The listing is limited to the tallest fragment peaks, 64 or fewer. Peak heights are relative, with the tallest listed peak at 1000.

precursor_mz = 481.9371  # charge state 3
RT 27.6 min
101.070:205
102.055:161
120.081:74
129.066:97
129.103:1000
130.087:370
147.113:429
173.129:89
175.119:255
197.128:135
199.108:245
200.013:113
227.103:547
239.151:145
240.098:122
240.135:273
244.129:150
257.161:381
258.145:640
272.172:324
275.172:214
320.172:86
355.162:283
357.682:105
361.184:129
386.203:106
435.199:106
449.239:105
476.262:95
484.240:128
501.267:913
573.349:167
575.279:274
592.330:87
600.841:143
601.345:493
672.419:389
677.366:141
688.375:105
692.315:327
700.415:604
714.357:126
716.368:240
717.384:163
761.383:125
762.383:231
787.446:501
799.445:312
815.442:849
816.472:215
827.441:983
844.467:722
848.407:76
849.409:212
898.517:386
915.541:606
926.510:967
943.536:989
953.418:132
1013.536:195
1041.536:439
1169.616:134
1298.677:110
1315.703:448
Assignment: KDYRPALVPEQK
Match confidence: 99%
Mods: none
Molecular formula: C65H106N18O19
Matched intensity: 57%
Bond coverage: 6 of 11
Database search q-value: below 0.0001
Fragment assignments: 101.070 Imm-Q, 102.055 Imm-E, 129.103 y1-H2O, 130.087 y1-NH3, 147.113 y1, 197.128 int. VP, 227.103 b2-NH3, 244.129 b2, 257.161 y2-H2O, 258.145 y2-NH3, 275.172 y2, 320.172 int. YR, 355.162 int. PEQ, 357.682 b6-NH3 2+, 386.203 y3-H2O, 435.199 int. DYR, 476.262 p-NH3 3+, 484.240 y4-NH3, 501.267 y4, 592.330 y10-NH3 2+, 600.841 y10 2+, 714.357 b6-NH3, 816.472 a7, 827.441 b7-NH3, 844.467 b7, 915.541 a8, 926.510 b8-NH3, 943.536 b8, 1298.677 y11-NH3, 1315.703 y11

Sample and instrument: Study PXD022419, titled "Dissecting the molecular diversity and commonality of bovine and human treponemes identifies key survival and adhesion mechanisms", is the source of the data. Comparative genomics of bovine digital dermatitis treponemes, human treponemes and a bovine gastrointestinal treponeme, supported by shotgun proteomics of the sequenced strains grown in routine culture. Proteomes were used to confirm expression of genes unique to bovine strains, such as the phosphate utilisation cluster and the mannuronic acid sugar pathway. Sample conditions: organism: Treponema phagedenis; material: cell pellet. enzyme=trypsin. Instrument used: Q Exactive.